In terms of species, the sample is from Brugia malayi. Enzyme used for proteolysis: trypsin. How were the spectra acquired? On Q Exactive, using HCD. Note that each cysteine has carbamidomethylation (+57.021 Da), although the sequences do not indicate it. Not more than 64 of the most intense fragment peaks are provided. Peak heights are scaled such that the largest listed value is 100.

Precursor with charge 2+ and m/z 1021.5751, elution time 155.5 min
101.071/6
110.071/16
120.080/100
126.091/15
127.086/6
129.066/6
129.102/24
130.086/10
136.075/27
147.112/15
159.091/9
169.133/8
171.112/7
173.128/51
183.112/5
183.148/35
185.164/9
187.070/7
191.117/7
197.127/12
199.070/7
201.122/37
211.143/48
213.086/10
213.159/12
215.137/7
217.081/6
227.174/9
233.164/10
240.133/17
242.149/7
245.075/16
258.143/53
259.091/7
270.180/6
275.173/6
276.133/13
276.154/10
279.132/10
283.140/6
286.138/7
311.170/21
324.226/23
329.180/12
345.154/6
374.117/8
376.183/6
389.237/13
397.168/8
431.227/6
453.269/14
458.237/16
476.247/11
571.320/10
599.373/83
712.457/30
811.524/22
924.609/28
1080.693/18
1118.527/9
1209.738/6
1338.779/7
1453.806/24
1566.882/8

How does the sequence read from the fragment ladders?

The precursor ion at m/z 1021.5751 carries charge 2+, so its neutral mass is 2041.136 Da.

From a start of water plus a proton (19.018), the y ions read from the C-terminal end:
y1 147.112: +128.094 = K
y2 276.154: +129.042 = E
y3 389.237: +113.083 = L/I
y5 599.373: +210.136 = a gap, perhaps L/I + P
y6 712.457: +113.084 = L/I
y7 811.524: +99.067 = V
y8 924.609: +113.085 = L/I
y? 1080.693: +156.084 = a gap, perhaps R, or G + V
y? 1209.738: +129.045 = E
y? 1338.779: +129.041 = E
y? 1453.806: +115.027 = D
y? 1566.882: +113.076 = L/I
Remainder from the last y ion to MH+: 475.26 = an open gap

Beginning at a proton (1.007), read the b ions from the N-terminus:
b2 201.122: +200.115 = a gap, perhaps L/I + S, or T + V
b3 258.143: +57.021 = G
b4 329.180: +71.037 = A
b5 476.247: +147.067 = F
b? 1118.527: +642.280 = an open gap

Sequence with mass gaps: [gap 200.115]GAFLDEE[gap 156.084]LVL[gap 210.136]LEK. Each L may be isoleucine.

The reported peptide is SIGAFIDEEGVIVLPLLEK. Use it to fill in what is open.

200.115: SI, 200.116 by calculation
156.084: GV, 156.090 by calculation
210.136: PL, 210.137 by calculation
Peptide mass: 2041.135 Da (calculated).

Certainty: 99%
Peak annotations:
mz,ion
101.071,internal GA-CO
120.080,imm. F
129.066,internal GA
129.102,y1-H2O
130.086,y1-NH3
147.112,y1
171.112,internal IG
173.128,a2
183.112,b2-H2O
183.148,internal LP-CO
185.164,internal VI-CO
187.070,internal EG
201.122,b2
211.143,internal LP
213.159,internal VI
217.081,internal DE-CO
227.174,internal LL
240.133,b3-H2O
242.149,internal IGA
245.075,internal DE
258.143,b3
259.091,internal EE
270.180,internal GVI
276.133,internal GAF
276.154,y2
286.138,internal EGV
311.170,b4-H2O
324.226,internal LPL
329.180,b4
374.117,internal DEE
376.183,internal FID
389.237,y3
453.269,internal PLLE
458.237,b5-H2O
476.247,b5
571.320,b6-H2O
599.373,y5
712.457,y6
811.524,y7
924.609,y8
1080.693,y10
1118.527,b11
1209.738,y11
1338.779,y12
1453.806,y13
1566.882,y14